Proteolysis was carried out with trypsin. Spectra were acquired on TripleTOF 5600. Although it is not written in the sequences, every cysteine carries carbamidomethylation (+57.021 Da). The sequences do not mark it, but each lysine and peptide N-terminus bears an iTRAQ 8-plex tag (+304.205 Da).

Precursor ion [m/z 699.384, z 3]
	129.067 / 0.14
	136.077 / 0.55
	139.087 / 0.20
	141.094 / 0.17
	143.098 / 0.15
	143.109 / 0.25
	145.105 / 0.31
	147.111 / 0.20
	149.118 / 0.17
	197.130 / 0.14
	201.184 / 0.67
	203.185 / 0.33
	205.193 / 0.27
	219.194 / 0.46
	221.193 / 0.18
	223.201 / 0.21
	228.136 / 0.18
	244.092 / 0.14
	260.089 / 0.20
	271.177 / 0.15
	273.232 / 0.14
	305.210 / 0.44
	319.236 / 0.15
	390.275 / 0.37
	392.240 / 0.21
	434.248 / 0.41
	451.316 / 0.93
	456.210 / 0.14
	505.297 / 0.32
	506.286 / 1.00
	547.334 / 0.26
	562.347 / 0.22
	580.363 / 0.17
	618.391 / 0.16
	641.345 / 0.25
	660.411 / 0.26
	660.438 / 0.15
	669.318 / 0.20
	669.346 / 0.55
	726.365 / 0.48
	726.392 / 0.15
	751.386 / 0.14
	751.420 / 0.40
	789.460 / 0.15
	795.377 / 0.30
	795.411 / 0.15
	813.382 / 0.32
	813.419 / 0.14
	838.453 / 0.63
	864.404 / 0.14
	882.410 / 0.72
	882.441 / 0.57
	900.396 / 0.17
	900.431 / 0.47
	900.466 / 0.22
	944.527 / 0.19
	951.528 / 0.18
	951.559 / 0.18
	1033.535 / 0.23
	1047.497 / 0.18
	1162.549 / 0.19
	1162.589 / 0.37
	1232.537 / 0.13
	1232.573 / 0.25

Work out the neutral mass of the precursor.
2095.130 Da, the result of (m/z minus 1.00728) times 3.

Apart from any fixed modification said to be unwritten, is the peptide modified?
Negative.

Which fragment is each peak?
451.316 y1
434.248 b1
547.334 b2
660.411 b3
789.460 b4
1033.535 b6
1162.589 b7
562.347 y2-NH3
305.210 intact tag

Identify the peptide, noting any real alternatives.
ELLEEDELLEQK (confidence 90%)

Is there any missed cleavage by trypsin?
Missed cleavages: none.

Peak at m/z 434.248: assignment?
What appears at m/z 434.248 is b1, namely the first residue (E), charge 1+.